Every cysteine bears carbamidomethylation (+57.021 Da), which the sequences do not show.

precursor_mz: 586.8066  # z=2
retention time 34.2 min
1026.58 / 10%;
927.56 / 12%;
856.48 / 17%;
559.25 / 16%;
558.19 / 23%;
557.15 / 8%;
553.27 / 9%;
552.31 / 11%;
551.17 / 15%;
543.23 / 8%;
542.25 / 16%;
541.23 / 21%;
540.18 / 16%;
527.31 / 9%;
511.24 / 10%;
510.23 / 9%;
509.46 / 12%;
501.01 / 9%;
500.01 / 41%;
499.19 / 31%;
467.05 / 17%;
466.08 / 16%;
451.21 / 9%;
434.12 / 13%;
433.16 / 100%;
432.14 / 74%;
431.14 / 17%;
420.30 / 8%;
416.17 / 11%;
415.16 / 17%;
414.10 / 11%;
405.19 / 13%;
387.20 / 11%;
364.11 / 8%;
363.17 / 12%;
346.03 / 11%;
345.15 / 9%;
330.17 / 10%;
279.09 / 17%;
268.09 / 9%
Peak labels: y4 at 432.14; b2 +[Gln->pyro-Glu]-QR at 268.09; b3 +F at 415.16; b7 at 856.48; b8 +A at 927.56; b9 +V at 1026.58; a3 at 387.20
Possible peptides:
1. [Gln->pyro-Glu]-QRFPTQDAVK (very high)
Modified residues: cyclisation to pyroglutamate on the N-terminus
Calculated mass: 1171.5986 Da
Mass error: +0.1 ppm
Explained intensity: 21%
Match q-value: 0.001
Protein match: C2H2-type domain-containing protein (TCDM_03018, V5BKE4)
Protein positions: 239-248
Observed mass: 1171.599 Da

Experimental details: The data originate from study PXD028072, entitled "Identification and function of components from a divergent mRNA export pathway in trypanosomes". Organism: Trypanosoma cruzi Dm28c. Conditions of this sample: strain: Dm28c; treatment: pull-down bait TceIF4AIII. Cleaved with trypsin. The experiment used LTQ Orbitrap XL ETD as its mass spectrometer. Fragments were measured at unit resolution, so match them within 0.5 m/z.